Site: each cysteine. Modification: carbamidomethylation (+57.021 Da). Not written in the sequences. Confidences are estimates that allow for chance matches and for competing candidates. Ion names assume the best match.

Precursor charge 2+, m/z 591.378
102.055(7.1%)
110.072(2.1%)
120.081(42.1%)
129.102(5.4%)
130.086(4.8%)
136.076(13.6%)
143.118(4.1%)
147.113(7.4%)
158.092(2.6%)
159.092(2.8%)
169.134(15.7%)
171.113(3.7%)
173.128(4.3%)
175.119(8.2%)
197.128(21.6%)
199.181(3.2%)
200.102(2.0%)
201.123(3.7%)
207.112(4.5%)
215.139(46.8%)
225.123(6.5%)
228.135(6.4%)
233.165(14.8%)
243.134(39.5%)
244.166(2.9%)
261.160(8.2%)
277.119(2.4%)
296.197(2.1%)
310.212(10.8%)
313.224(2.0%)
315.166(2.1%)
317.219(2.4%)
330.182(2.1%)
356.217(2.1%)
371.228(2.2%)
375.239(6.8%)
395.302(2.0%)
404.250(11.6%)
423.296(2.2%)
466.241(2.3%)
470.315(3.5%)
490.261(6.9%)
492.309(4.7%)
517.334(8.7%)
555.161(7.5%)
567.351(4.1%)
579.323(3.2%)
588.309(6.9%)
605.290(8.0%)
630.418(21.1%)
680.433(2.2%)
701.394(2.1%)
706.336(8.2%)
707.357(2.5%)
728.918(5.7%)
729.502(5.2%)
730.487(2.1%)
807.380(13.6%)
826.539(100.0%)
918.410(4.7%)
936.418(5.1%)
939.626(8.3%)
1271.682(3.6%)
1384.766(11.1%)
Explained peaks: {"y_1": 147.113, "y_3": 317.219, "y_4": 404.250, "y_5": 517.334, "y_6": 630.418, "y_8": 826.539, "y_9": 939.626, "y_9^2": 470.315, "b_2": 243.134, "b_3": 356.217, "y_1-H2O": 129.102, "y_1-NH3": 130.086, "b_2-H2O": 225.123, "a_1": 102.055, "a_2": 215.139, "GI-CO internal": 143.118, "PV-CO internal": 169.134, "GI internal": 171.113, "IS-CO internal": 173.128, "PV internal": 197.128, "IS internal": 201.123, "LPV internal": 310.212, "LISG internal": 371.228, "LLPV internal": 423.296, "PVLISG internal": 567.351}
Best candidate: ELLPVLISGIK
How sure: 0.99
Other contenders: -
PTMs: none
Share of listed intensity explained: 59%
Bond coverage: 7 of 10
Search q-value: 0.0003
From protein: Vinculin (vclb, A0A0S2I7K2)
Organism: Danio rerio
Neutral mass: 1180.741 Da
Stretches of unproven order: E1-L2, P4-V5, G9-I10

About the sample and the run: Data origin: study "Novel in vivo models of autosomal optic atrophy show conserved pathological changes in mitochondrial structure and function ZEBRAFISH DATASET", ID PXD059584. The sample was prepared from Danio rerio. Conditions of this sample: material: larval heads. Enzyme used for proteolysis: trypsin. Run on Q Exactive. Processing: isotope clusters collapsed and converted to charge 1; other peaks left as measured.